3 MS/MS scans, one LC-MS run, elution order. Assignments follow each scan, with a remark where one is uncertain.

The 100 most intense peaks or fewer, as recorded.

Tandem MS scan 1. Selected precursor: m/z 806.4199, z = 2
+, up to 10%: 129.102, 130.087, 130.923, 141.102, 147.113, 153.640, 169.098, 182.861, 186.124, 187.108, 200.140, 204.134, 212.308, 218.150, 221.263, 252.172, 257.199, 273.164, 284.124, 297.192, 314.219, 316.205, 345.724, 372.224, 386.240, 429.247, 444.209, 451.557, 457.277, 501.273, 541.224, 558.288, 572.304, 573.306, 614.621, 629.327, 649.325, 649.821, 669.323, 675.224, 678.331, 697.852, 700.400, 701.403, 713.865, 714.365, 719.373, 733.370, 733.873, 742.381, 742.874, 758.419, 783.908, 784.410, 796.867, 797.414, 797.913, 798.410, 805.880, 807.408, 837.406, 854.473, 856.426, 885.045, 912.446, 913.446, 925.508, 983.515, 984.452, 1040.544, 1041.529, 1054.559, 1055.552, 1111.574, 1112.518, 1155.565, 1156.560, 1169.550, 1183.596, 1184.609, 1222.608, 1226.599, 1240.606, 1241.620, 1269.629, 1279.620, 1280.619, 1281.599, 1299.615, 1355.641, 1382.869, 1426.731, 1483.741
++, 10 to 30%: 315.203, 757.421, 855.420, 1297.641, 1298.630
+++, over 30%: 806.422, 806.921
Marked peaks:
147.113,y1
218.150,y2
315.203,y3
386.240,y4
457.277,y5
572.304,y6
855.420,y9
983.515,y10
1054.559,y11
1183.596,y12
1426.731,y14
713.865,y14²⁺
186.124,b1
314.219,b2
429.247,b3
558.288,b4
629.327,b5
757.421,b6
854.473,b7
925.508,b8
1040.544,b9
1155.565,b10
1226.599,b11
1297.641,b12
649.325,b12²⁺
697.852,b13²⁺
733.370,b14²⁺
129.102,y1-H2O
130.087,y1-NH3
200.140,y2-H2O
669.323,y7-H2O
837.406,y9-H2O
1281.599,y13-NH3
297.192,b2-NH3
1279.620,b12-H2O
1280.619,b12-NH3
797.414,parent-H2O²⁺
806.422,parent²⁺
141.102,internal-PA-CO
169.098,internal-PA
284.124,internal-PAD
444.209,internal-KDEA
541.224,internal-PADDAA
316.205,y3 isotope
573.306,y6 isotope
649.821,b12²⁺ isotope
714.365,y14²⁺ isotope
733.873,b14²⁺ isotope
758.419,b6 isotope
797.913,parent-H2O²⁺ isotope
798.410,parent-H2O²⁺ 2nd isotope
806.921,parent²⁺ isotope
856.426,y9 isotope
1156.560,b10 isotope
1184.609,y12 isotope
Putative IDs:
#1 [+57.0215]-KKDEAKPADDAAPAK [uncertain, 60%]
#2 KKD[+57.0215]EAKPADDAAPAK [outside chance, 10%]
#3 another sequence or form [outside chance, 30%]
Same sequence; the site is what is uncertain.

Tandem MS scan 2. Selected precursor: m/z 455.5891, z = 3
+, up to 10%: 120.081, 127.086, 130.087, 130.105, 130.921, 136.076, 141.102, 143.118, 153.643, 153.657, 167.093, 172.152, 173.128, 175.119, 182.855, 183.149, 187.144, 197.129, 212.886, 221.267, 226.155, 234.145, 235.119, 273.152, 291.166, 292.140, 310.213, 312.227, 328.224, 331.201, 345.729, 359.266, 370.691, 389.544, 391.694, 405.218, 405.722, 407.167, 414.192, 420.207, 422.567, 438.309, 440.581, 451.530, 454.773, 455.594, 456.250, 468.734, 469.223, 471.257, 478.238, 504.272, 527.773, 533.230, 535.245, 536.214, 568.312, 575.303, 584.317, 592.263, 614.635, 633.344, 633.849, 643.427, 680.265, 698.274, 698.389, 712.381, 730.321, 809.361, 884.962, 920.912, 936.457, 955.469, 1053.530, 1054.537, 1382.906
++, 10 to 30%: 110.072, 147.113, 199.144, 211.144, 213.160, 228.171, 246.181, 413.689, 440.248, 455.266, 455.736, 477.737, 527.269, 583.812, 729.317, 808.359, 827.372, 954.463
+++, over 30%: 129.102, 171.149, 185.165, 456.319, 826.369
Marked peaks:
147.113,y1
234.145,y2
291.166,y3
420.207,y4
729.317,y6
826.369,y7
413.689,y7²⁺
954.463,y8
477.737,y8²⁺
1053.530,y9
527.269,y9²⁺
583.812,y10²⁺
389.544,y10³⁺
633.344,y11²⁺
422.567,y11³⁺
199.144,b2
312.227,b3
129.102,y1-H2O
130.087,y1-NH3
808.359,y7-H2O
936.457,y8-H2O
468.734,y8-H2O²⁺
469.223,y8-NH3²⁺
575.303,y10-NH3²⁺
310.213,b6-NH3²⁺
171.149,a2
185.165,internal-VI-CO
213.160,internal-VI
226.155,internal-KP
228.171,internal-VK
292.140,internal-PH[+57.0215]
407.167,internal-PH[+57.0215]D
438.309,internal-IVKP
536.214,internal-PH[+57.0215]DE
680.265,internal-PH[+57.0215]DEGS
110.072,imm H
130.105,y1-H2O isotope
172.152,a2 isotope
414.192,y7²⁺ isotope
478.238,y8²⁺ isotope
527.773,y9²⁺ isotope
584.317,y10²⁺ isotope
633.849,y11²⁺ isotope
730.321,y6 isotope
809.361,y7-H2O isotope
827.372,y7 isotope
955.469,y8 isotope
1054.537,y9 isotope
Putative IDs:
#1 VVIVKPH[+57.0215]DEGSK [uncertain, 50%]
#2 VVIVKPHD[+57.0215]EGSK [outside chance, 25%]
#3 another sequence or form [outside chance, 25%]
Same sequence; the site is what is uncertain.

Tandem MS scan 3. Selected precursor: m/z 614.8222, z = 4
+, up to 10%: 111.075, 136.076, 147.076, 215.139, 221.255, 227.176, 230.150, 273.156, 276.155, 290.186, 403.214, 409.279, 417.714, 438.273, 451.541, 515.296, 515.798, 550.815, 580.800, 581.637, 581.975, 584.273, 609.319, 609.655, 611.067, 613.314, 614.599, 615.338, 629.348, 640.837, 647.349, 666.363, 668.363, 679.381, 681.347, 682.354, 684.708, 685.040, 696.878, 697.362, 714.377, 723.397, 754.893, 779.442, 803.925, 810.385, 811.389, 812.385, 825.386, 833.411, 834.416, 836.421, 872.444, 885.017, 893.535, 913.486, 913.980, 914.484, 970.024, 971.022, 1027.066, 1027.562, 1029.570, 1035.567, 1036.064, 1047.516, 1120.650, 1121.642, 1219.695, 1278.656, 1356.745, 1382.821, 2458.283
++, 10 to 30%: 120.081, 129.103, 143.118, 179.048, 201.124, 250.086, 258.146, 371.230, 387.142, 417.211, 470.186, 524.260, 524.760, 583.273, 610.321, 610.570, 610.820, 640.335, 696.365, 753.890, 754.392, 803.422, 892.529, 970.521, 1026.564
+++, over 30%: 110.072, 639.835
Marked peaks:
179.048,y1
250.086,y2
387.142,y3
825.386,y7
1278.656,y11
639.835,y11²⁺
696.365,y12²⁺
753.890,y13²⁺
803.422,y14²⁺
581.637,y15³⁺
714.377,b6
1035.567,b18²⁺
470.186,b4-H2O
583.273,b5-H2O
833.411,b7-H2O
417.211,b7-H2O²⁺
1047.516,b9-H2O
524.260,b9-H2O²⁺
580.800,b10-H2O²⁺
913.486,b16-H2O²⁺
970.024,b17-H2O²⁺
1026.564,b18-H2O²⁺
610.321,parent-H2O⁴⁺
610.570,parent-NH3⁴⁺
201.124,internal-VT
227.176,internal-IL
647.349,internal-PDILHA
110.072,imm H
111.075,imm H isotope
417.714,b7-H2O²⁺ isotope
524.760,b9-H2O²⁺ isotope
581.975,y15³⁺ isotope
584.273,b5-H2O isotope
610.820,parent-NH3⁴⁺ isotope
611.067,parent-NH3⁴⁺ 2nd isotope
640.335,y11²⁺ isotope
640.837,y11²⁺ 2nd isotope
754.392,y13²⁺ isotope
754.893,y13²⁺ 2nd isotope
803.925,y14²⁺ isotope
834.416,b7-H2O isotope
970.521,b17-H2O²⁺ isotope
971.022,b17-H2O²⁺ 2nd isotope
1027.066,b18-H2O²⁺ isotope
1027.562,b18-H2O²⁺ 2nd isotope
1036.064,b18²⁺ isotope
Putative IDs:
#1 EDKDILHVDIPVTRPDILHAC[+57.0215] [secure, 99%]
Precursor mass error: +2.7 ppm
Intensity explained: 62%
Species: Saccharomyces cerevisiae
Order taken from the database: E1-L6, P11-R14, P15-L18

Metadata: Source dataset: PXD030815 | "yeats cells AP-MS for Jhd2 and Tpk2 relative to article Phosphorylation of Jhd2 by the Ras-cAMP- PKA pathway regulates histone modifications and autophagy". Sample from Saccharomyces cerevisiae. The sample: material: affinity-purified protein complexes from cell lysate; medium: YPD rich medium; time: grown to OD600 1.0; extract: anti-FLAG or IgG bead affinity purification, on-bead trypsin digest. Protease: trypsin. Acquired on Q Exactive HF with HCD.